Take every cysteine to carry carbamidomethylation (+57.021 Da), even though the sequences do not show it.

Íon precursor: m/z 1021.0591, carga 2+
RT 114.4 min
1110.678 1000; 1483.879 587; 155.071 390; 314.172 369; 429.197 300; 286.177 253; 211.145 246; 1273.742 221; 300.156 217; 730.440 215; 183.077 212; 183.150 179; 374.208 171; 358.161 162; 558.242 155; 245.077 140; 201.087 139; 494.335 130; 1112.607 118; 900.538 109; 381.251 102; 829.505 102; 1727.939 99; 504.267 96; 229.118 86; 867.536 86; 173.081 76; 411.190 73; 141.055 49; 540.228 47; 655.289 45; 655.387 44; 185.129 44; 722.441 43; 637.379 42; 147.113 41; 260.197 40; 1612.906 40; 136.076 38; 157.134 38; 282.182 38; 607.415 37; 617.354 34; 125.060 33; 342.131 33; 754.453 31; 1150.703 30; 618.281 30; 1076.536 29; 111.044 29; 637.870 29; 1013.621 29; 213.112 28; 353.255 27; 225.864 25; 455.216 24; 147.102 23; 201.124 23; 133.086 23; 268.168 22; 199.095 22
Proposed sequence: (ac)-SAIDEPLYPIAVLIDELK
Conf.: almost certain, 99%
Molecular formula: C95H153N19O30 | Error: +0.3 ppm | Backbone bonds with an ion: 15 of 17 | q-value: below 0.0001 | Taxon: Solanum lycopersicum | Measured neutral mass: 2040.104 Da | Residues the ladder does not order: S1-A2, D15-E16
Annotation:
136.076 → immonium Y
147.113 → y1
157.134 → internal AI-CO
183.077 → b2-H2O
183.150 → internal PL-CO
185.129 → internal AI
201.087 → b2
201.124 → internal ID-CO
211.145 → internal PL
229.118 → internal ID
245.077 → internal DE
260.197 → y2
282.182 → internal PIA
286.177 → a3
300.156 → internal AID
314.172 → b3
342.131 → internal DEP
358.161 → internal IDE
374.208 → internal PLY
381.251 → internal PIAV
411.190 → b4-H2O
429.197 → b4
455.216 → internal IDEP
494.335 → internal PIAVL
504.267 → y4
540.228 → b5-H2O
558.242 → b5
607.415 → internal PIAVLI
617.354 → y5
637.379 → y11²⁺
655.289 → b6
655.387 → internal PLYPIA
730.440 → y6
829.505 → y7
900.538 → y8
1013.621 → y9
1110.678 → y10
1273.742 → y11
1483.879 → y13
1727.939 → y15

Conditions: Species: Solanum lycopersicum. Proteomes of tomato Micro-Tom wild type and gh3 mutant stamens are compared. Stamens from 10 mm buds were sampled under normal conditions and after 5 days of heat stress. The design tests genotype and heat effects. Sample conditions: strain: Micro-Tom; material: stamens from 10 mm floral buds. enzyme=trypsin. Spectra were acquired on Q Exactive.